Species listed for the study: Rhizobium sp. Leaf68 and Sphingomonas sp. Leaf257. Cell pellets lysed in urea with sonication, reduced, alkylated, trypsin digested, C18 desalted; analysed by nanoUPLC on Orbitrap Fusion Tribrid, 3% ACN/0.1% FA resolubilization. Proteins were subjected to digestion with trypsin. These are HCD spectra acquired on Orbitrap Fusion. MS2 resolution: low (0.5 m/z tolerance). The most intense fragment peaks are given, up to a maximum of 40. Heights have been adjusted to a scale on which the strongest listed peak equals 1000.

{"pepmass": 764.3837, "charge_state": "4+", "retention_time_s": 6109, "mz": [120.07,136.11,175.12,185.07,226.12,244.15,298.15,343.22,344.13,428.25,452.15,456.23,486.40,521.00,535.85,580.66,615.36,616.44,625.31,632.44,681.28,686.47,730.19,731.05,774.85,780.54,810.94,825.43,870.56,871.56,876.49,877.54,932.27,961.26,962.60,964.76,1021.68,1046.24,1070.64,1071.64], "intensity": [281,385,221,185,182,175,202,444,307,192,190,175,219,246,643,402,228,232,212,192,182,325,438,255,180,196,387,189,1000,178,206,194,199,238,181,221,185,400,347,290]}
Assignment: TRPFIAVDC(+57.02)AALPEAIAEDELFGQAHGR
ID confidence: fairly high
Mods: carbamidomethylation on C9
Elemental formula: C134H208N38O42S
Intensity explained: 27%
Bond coverage: 7 of 27
From protein: Sigma-54 dependent transcriptional regulator (N4G62_00485, A0ABU5LKP9)
Fragment ions: 870.56 [y16^2+] | 580.66 [y16^3+] | 686.47 [b6] | 120.07 [imm F] | 615.36 [b5] | 175.12 [y1] | 625.31 [y6] | 185.07 [y3^2+] | 962.60 [y18^2+]